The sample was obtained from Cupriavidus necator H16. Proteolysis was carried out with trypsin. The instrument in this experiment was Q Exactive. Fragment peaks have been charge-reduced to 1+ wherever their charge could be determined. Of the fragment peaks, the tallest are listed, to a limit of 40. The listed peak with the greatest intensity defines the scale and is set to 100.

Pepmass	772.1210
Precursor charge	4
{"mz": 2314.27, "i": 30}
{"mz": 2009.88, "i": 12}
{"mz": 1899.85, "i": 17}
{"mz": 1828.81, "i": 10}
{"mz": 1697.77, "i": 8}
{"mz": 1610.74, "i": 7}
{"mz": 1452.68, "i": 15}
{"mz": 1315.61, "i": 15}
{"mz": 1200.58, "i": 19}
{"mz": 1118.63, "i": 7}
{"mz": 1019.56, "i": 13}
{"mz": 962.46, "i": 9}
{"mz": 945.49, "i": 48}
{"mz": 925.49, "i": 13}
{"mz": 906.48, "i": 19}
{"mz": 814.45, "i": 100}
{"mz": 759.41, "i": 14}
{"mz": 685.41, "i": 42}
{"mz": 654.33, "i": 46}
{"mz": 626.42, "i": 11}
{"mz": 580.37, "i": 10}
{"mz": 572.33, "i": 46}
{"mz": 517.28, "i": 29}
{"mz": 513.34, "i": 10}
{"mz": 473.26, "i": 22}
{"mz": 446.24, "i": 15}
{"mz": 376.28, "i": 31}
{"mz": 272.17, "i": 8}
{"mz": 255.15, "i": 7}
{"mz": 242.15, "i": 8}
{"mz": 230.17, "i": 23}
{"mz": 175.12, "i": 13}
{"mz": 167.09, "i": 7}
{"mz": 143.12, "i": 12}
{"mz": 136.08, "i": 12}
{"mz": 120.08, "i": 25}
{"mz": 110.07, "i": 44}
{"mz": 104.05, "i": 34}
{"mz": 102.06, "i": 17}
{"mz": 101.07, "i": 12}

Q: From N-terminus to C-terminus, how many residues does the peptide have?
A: Length: 28 residues.

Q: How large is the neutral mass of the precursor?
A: Neutral mass = 4 × (m/z − 1.00728) = 3084.455 Da.

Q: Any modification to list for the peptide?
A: Yes, it has a TMT 6/10/11-plex tag on the N-terminus.

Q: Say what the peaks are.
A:
175.12	y_1 +R
272.17	y_2 +P
446.24	y_4 +SS
517.28	y_5 +A
654.33	y_6 +H
925.49	y_9 +GTI
1200.58	y_12 +GSM
1315.61	y_13 +D
1452.68	y_14 +H
1610.74	y_16 +TG
1697.77	y_17 +S
1828.81	y_18 +M
1899.85	y_19 +A
473.26	b_3 +(+229.16)-GGE
572.33	b_4 +V
685.41	b_5 +L
814.45	b_6 +E
945.49	b_7 +M
255.15	y_2-NH3
2009.88	y_20-H2O
242.15	int. LQ
101.07	imm Q
102.06	imm E
104.05	imm M
110.07	imm H
230.17	tag ion

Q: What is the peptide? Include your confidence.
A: {"(+229.16)-GGEVLEMLQAMSTGHDGSMGTIHASSPR": "firm, 99%"}

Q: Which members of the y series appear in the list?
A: y1, y2, y4, y5, y6, y9, y12, y13, y14, y16, y17, y18 and y19.

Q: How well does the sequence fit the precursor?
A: m/z (calc) = 772.1230; error = -2.6 ppm.

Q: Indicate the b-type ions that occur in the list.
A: b3, b4, b5, b6 and b7.